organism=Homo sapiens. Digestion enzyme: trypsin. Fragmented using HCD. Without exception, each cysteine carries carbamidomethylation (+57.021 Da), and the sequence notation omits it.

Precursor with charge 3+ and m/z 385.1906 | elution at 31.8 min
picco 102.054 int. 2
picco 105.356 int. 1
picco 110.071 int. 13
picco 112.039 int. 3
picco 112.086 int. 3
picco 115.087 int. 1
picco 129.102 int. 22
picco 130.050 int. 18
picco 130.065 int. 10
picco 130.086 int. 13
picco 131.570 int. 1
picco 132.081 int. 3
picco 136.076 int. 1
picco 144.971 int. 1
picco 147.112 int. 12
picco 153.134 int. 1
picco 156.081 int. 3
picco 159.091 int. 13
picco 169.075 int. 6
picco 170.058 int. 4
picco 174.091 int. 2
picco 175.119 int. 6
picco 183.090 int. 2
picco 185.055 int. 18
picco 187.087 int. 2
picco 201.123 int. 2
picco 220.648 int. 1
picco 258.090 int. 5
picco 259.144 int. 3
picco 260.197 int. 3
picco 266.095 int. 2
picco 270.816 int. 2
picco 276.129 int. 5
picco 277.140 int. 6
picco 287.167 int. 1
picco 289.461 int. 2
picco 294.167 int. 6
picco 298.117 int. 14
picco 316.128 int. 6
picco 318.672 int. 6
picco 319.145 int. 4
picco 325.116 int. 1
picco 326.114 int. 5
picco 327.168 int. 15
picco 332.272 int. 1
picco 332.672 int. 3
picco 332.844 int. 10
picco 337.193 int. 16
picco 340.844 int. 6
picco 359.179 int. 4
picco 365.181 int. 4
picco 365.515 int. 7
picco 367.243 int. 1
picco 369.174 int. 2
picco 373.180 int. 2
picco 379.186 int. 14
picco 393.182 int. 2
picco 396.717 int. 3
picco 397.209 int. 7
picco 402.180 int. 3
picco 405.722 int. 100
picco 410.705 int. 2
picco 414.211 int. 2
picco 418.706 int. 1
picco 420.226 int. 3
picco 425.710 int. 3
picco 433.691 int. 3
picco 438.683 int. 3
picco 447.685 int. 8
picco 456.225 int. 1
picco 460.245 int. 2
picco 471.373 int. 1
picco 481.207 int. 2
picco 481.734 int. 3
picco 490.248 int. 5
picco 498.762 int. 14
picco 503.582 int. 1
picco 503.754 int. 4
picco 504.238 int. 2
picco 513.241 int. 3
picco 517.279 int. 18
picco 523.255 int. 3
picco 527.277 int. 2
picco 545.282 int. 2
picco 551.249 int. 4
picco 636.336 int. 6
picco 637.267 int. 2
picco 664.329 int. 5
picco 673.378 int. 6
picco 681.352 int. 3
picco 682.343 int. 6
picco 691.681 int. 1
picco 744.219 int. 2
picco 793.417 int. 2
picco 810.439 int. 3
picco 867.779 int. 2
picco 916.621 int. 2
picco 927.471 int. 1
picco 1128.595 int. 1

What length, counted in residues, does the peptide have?
The peptide is 8 residues long.

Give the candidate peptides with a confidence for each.
(ac)-DWHRPCLK, very strong

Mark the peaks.
y6++ 405.722, y1-H2O 129.102, y4 517.279, a1 130.050, y5++ 337.193, y7++ 498.762, p-H2O+++ 379.186, immonium H 110.071, y1-NH3 130.086, immonium W 159.091, y1 147.112, y7+++ 332.844, b6++ 447.685, y6-NH3++ 397.209, a2 316.128, internal HR 294.167, y5 673.378, y7-NH3++ 490.248, b2-H2O 326.114, internal PC 258.090, internal HRPC 551.249, b4++ 319.145, y3 420.226, y4++ 259.144, y2 260.197, immonium R-NH3 112.086, y6 810.439, b6-H2O++ 438.683, y6-NH3 793.417, y6+++ 270.816, internal RPCL 527.277